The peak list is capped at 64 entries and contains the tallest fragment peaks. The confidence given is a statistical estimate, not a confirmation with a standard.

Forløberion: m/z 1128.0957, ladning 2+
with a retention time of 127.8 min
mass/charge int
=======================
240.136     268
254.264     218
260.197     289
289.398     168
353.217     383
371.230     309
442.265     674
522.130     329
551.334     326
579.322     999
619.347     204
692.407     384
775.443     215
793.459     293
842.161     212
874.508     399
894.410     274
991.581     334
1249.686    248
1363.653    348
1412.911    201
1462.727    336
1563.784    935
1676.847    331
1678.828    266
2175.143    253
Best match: [Carbamidomethyl]-VTLAHLTVVQELC[Carbamidomethyl]DMDLLK (0.75)
Measured neutral mass: 2254.177 Da
Fragment assignments:
y2	260.197
y5	619.347
y7	894.410
y11	1363.653
y12	1462.727
y13	1563.784
y14	1676.847
b3	371.230
b4	442.265
b5	579.322
b6	692.407
b7	793.459
b9	991.581
b2-H2O	240.136
b3-H2O	353.217
b7-H2O	775.443
b8-H2O	874.508
b10-H2O++	551.334
internal-C[Carbamidomethyl]DMD	522.130

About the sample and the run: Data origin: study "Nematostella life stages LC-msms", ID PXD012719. Organism: Nematostella vectensis. The digestion used trypsin. The instrument was Q Exactive, and the fragmentation method was HCD.